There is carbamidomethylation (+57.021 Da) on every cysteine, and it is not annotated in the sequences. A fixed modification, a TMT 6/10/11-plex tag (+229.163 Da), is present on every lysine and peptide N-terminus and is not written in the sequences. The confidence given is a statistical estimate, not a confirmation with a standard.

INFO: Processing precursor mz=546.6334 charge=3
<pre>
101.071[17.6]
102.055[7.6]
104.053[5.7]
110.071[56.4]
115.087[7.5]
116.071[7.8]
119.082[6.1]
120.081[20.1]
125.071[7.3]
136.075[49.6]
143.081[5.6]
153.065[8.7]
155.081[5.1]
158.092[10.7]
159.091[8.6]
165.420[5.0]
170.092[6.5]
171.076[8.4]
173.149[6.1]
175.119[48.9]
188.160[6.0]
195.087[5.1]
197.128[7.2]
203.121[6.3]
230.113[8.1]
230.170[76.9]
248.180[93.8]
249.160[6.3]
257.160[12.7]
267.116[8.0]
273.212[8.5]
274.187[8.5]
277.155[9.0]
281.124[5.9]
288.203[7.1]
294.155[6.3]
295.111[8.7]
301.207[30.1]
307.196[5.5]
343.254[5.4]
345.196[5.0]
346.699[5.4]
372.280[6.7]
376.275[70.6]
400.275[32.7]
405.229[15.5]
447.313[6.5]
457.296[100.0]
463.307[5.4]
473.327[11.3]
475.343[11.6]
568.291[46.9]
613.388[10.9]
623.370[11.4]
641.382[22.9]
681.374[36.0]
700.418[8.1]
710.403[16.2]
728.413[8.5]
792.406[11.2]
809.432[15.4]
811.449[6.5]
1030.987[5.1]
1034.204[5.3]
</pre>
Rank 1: AVGPSSTQLYMVR [99%]
Mods: only the fixed ones | Molecular formula: C69[13C]4H121N18[15N]O21S | Measured neutral mass: 1636.878 Da
Annotation: 175.12 = y1, 274.19 = y2, 405.23 = y3, 568.29 = y4, 681.37 = y5, 809.43 = y6, 301.21 = b1, 400.28 = b2, 457.30 = b3, 641.38 = b5, 728.41 = b6, 158.09 = y1-NH3, 257.16 = y2-NH3, 792.41 = y6-NH3, 623.37 = b5-H2O, 710.40 = b6-H2O, 811.45 = b7-H2O, 273.21 = a1, 372.28 = a2, 613.39 = a5, 700.42 = a6, 155.08 = int(GP), 230.11 = int(TQ), 249.16 = int(LY-CO), 267.12 = int(YM-CO), 277.16 = int(LY), 295.11 = int(YM), 101.07 = Imm-Q, 104.05 = Imm-M, 136.08 = Imm-Y, 230.17 = tag ion

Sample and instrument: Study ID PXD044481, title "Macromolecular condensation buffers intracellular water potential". Organism of origin: Mus musculus. Conditions of this sample: material: primary lung fibroblasts; tmt channels: control, hypoosmotic, hyperosmotic, low temperature, high temperature (duplicates) mixed in one run. Digestion of the proteins employed trypsin. How were the spectra acquired? On Q Exactive, using HCD.